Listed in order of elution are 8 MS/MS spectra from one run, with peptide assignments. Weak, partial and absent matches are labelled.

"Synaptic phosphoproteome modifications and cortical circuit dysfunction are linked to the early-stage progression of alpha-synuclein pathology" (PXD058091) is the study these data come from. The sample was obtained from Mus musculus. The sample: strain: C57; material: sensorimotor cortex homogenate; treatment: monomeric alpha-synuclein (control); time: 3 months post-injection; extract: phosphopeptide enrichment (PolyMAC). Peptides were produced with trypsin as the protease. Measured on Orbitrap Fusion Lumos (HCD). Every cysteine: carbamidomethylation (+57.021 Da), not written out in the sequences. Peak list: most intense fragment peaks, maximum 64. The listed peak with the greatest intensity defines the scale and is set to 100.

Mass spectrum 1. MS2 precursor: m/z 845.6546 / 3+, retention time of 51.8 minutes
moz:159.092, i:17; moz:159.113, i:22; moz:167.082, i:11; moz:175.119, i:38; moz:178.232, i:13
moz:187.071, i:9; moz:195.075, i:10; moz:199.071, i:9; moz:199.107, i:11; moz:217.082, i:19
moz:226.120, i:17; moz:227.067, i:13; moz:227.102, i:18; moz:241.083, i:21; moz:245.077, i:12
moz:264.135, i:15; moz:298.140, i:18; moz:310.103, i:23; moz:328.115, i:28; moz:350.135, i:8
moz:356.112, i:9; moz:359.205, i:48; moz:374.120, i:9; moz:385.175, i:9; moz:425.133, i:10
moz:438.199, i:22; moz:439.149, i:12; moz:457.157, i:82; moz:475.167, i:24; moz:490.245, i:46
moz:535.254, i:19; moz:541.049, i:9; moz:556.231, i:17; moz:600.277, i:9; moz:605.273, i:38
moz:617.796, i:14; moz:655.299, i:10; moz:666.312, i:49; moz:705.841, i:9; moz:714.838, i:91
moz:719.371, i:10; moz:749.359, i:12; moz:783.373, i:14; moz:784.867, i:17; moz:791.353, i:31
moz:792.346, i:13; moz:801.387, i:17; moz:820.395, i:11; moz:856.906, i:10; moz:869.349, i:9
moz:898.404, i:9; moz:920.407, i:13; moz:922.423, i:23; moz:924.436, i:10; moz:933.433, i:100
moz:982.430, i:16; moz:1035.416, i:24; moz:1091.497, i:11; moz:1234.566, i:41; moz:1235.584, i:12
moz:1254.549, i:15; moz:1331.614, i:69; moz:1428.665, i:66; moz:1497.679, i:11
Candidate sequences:
1) S(ph)VDTSVQTDDEDQDEWDMPSR: very weak
2) SVDTS(ph)VQTDDEDQDEWDMPSR: very weak
3) SVDT(ph)SVQTDDEDQDEWDMPSR: very weak
4) SVDTSVQT(ph)DDEDQDEWDMPSR: very weak
Protein match: Protein piccolo (Pclo, Q9QYX7)
What each peak is (top candidate): 175.119 -> y1, 359.205 -> y3, 490.245 -> y4, 605.273 -> y5, 791.353 -> y6, 1035.416 -> y8, 385.175 -> b4-H3PO4, 159.092 -> W immonium

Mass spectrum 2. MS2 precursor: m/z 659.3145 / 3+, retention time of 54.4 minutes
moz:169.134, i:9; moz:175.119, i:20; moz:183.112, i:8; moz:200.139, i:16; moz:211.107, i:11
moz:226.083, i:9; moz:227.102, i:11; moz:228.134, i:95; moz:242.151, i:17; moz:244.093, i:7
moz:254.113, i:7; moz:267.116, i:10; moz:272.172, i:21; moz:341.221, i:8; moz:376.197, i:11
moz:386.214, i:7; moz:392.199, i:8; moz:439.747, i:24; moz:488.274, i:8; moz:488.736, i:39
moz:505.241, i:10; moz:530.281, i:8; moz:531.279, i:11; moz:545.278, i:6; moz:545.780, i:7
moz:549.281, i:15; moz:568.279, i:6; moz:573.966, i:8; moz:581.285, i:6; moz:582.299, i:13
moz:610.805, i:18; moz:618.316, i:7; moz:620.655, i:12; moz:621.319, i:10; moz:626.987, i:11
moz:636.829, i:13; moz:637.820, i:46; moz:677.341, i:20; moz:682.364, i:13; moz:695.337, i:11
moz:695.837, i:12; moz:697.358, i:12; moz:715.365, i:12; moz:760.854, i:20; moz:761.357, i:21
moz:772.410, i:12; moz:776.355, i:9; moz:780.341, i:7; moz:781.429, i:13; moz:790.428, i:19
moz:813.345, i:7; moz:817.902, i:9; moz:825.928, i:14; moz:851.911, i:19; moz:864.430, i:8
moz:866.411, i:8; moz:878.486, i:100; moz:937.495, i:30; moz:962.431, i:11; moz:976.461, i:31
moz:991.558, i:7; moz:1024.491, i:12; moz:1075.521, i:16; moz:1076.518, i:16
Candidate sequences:
1) ASS(ph)PRPHPEFLQTLCR: moderate
2) AS(ph)SPRPHPEFLQTLCR: very weak
Protein match: Integrator complex assembly factor BRAT1 (Brat1, Q8C3R1)
What each peak is (top candidate): 175.119 -> y1, 549.281 -> y4, 677.341 -> y5, 790.428 -> y6, 937.495 -> y7, 582.299 -> y9²⁺, 825.928 -> y13²⁺, 813.345 -> b7, 531.279 -> y4-H2O, 772.410 -> y6-H2O, 715.365 -> b7-H3PO4

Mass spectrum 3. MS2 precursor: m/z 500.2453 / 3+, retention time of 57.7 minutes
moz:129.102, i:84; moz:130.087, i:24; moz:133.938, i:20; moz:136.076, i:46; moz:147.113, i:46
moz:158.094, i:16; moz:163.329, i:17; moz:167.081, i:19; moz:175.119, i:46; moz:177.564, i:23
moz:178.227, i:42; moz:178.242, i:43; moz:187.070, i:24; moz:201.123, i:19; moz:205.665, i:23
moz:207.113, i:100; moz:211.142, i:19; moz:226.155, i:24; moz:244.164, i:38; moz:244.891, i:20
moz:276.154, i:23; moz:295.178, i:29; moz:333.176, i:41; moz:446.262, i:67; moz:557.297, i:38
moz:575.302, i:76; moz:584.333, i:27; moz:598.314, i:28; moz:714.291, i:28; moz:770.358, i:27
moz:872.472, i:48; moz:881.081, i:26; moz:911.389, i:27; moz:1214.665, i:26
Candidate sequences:
1) SFS(ph)PKSPLELGEK: moderate
2) S(ph)FSPKSPLELGEK: very weak
Protein match: NGFI-A-binding protein 2 (Nab2, Q61127)
What each peak is (top candidate): 147.113 -> y1, 276.154 -> y2, 333.176 -> y3, 446.262 -> y4, 575.302 -> y5, 872.472 -> y8, 714.291 -> b6, 129.102 -> y1-H2O, 130.087 -> y1-NH3, 557.297 -> y5-H2O, 207.113 -> a2, 187.070 -> internal GE, 211.142 -> internal PL, 226.155 -> internal PK

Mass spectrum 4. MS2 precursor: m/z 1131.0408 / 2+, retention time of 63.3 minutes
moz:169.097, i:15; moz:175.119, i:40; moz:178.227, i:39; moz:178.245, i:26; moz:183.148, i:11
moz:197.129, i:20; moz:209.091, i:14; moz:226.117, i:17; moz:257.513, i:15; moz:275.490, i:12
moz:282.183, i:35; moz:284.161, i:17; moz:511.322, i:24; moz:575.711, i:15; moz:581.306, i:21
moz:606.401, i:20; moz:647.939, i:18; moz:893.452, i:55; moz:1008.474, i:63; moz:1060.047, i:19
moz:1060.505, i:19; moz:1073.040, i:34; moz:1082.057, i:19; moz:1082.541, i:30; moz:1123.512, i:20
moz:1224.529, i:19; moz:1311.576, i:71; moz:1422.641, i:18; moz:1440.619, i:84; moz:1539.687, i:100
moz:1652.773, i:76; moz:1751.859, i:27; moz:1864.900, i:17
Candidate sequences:
1) KT(ph)SLVIVESTDDQSQVFER: weak
2) KTS(ph)LVIVESTDDQSQVFER: weak
Protein match: Ankyrin-2 (Ank2, Q8C8R3)
What each peak is (top candidate): 175.119 -> y1, 893.452 -> y7, 1008.474 -> y8, 1123.512 -> y9, 1224.529 -> y10, 1311.576 -> y11, 1440.619 -> y12, 1539.687 -> y13, 1652.773 -> y14, 1751.859 -> y15, 1864.900 -> y16, 511.322 -> b5-H3PO4, 1082.057 -> precursor-H3PO4²⁺

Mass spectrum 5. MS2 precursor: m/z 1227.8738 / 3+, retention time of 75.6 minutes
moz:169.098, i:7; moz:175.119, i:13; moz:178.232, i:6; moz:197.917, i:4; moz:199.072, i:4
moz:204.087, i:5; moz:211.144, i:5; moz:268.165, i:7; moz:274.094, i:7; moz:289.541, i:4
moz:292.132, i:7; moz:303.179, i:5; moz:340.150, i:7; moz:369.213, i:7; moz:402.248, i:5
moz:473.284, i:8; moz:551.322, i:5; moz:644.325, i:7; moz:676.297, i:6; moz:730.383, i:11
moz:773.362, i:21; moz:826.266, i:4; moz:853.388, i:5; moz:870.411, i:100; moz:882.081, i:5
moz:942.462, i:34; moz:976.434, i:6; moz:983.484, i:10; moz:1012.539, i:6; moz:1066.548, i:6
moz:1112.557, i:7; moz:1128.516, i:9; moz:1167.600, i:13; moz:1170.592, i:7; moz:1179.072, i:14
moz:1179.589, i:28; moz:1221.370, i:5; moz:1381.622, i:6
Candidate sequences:
1) GPSPLVTM(ox)TPAVPAVT(ph)PVDEESS(ph)DGEPDQEAVQR: very weak
2) GPSPLVTM(ox)TPAVPAVT(ph)PVDEES(ph)SDGEPDQEAVQR: very weak
3) GPSPLVTM(ox)TPAVPAVTPVDEES(ph)S(ph)DGEPDQEAVQR: very weak
What each peak is (top candidate): 175.119 -> y1, 303.179 -> y2, 402.248 -> y3, 473.284 -> y4, 730.383 -> y6, 942.462 -> y8, 1128.516 -> y10, 551.322 -> b6, 1167.600 -> b12, 268.165 -> internal PAV, 369.213 -> internal TPAV

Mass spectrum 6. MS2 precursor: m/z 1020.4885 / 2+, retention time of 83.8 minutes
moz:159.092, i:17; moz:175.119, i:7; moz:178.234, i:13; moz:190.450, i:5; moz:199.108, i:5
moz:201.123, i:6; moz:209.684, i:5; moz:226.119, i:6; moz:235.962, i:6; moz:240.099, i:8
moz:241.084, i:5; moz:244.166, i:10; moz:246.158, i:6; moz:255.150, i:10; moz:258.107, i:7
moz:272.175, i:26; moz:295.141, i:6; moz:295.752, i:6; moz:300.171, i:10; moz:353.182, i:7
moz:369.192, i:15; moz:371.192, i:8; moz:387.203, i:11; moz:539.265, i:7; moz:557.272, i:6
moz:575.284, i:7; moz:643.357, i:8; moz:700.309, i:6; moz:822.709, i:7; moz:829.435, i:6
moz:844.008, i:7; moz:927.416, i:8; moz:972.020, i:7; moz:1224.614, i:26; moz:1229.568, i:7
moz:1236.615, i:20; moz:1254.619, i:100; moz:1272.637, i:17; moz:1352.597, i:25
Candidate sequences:
1) WLSTSIPEAQWQS(ph)SLAR: weak
2) WLSTSIPEAQWQSS(ph)LAR: weak
Protein match: Fatty acid synthase (Fasn, P19096)
What each peak is (top candidate): 175.119 -> y1, 246.158 -> y2, 927.416 -> y7, 1352.597 -> y11, 300.171 -> b2, 387.203 -> b3, 575.284 -> b5, 643.357 -> y6-H3PO4, 829.435 -> y7-H3PO4, 1254.619 -> y11-H3PO4, 369.192 -> b3-H2O, 557.272 -> b5-H2O, 272.175 -> a2, 201.123 -> internal LS, 159.092 -> W immonium

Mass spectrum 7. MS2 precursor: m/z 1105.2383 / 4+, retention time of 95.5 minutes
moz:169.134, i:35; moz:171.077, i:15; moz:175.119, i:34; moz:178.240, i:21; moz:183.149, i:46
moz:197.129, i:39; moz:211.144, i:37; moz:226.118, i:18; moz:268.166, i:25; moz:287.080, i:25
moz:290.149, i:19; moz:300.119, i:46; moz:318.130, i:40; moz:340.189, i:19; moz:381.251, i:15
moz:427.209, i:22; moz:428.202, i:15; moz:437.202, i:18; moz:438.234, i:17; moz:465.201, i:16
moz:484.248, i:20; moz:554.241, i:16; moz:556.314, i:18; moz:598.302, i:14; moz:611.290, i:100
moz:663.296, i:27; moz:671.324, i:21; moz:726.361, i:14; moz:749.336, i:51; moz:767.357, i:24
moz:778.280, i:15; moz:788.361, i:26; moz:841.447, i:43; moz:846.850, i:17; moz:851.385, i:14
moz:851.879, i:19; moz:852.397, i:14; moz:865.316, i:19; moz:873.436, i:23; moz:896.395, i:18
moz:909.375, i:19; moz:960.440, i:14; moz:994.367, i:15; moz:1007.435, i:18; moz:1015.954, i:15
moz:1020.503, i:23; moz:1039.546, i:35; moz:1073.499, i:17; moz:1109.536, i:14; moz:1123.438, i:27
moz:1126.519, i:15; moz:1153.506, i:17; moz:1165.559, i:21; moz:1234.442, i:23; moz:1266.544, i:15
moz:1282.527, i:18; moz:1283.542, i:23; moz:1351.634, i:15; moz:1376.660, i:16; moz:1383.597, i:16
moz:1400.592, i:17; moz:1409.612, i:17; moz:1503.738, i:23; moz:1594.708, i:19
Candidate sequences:
1) TSEFPTPLFSGPLEPVACGSVISEGS(ph)PLTEQEESS(ph)PSHDR: moderate
2) TSEFPTPLFSGPLEPVACGSVISEGS(ph)PLTEQEES(ph)SPSHDR: very weak
What each peak is (top candidate): 175.119 -> y1, 290.149 -> y2, 427.209 -> y3, 611.290 -> y5, 778.280 -> y6, 865.316 -> y7, 994.367 -> y8, 318.130 -> b3, 465.201 -> b4, 663.296 -> b6, 873.436 -> b8, 1020.503 -> b9, 1503.738 -> b14, 767.357 -> y7-H3PO4, 896.395 -> y8-H3PO4, 1153.506 -> y10-H3PO4, 1234.442 -> y10-NH3, 1282.527 -> y11-H3PO4, 1383.597 -> y12-H3PO4, 909.375 -> y16-H3PO4²⁺, 171.077 -> b2-H2O, 300.119 -> b3-H2O, 437.202 -> a4, 268.166 -> internal GPL, 340.189 -> internal PLE, 556.314 -> internal PTPLF

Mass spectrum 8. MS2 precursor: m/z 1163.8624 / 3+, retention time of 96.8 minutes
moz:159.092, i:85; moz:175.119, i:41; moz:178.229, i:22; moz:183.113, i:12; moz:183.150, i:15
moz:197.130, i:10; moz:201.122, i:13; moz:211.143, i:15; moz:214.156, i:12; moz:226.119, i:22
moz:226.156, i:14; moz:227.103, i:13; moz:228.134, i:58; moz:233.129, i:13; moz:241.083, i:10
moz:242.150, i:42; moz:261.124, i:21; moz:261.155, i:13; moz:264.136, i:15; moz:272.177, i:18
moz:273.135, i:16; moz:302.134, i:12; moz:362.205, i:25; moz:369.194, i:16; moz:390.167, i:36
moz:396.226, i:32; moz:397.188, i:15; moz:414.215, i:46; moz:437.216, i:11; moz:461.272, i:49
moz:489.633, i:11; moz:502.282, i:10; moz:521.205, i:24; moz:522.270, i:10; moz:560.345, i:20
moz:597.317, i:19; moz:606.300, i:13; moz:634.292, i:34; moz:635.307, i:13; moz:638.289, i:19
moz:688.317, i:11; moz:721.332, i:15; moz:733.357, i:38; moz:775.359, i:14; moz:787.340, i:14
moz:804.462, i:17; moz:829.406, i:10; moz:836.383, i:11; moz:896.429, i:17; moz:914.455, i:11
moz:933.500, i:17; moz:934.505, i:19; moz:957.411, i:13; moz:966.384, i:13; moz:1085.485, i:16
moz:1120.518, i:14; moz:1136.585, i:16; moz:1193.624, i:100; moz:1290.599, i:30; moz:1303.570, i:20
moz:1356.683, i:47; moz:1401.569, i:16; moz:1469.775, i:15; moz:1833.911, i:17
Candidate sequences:
1) LQSTEFS(ph)PSGSEAGS(ph)PGLQIYPYEMLVVTNK: weak
2) LQS(ph)TEFSPSGSEAGS(ph)PGLQIYPYEMLVVTNK: very weak
3) LQST(ph)EFSPSGSEAGS(ph)PGLQIYPYEMLVVTNK: very weak
What each peak is (top candidate): 261.155 -> y2, 362.205 -> y3, 461.272 -> y4, 560.345 -> y5, 804.462 -> y7, 933.500 -> y8, 1193.624 -> y10, 597.317 -> y10²⁺, 1356.683 -> y11, 1469.775 -> y12, 242.150 -> b2, 1401.569 -> b13, 775.359 -> b7-H3PO4, 1303.570 -> b13-H3PO4, 214.156 -> a2, 390.167 -> internal PYE, 396.226 -> internal PGLQ, 521.205 -> internal PYEM, 634.292 -> internal PYEML, 733.357 -> internal PYEMLV, 934.505 -> y8 13C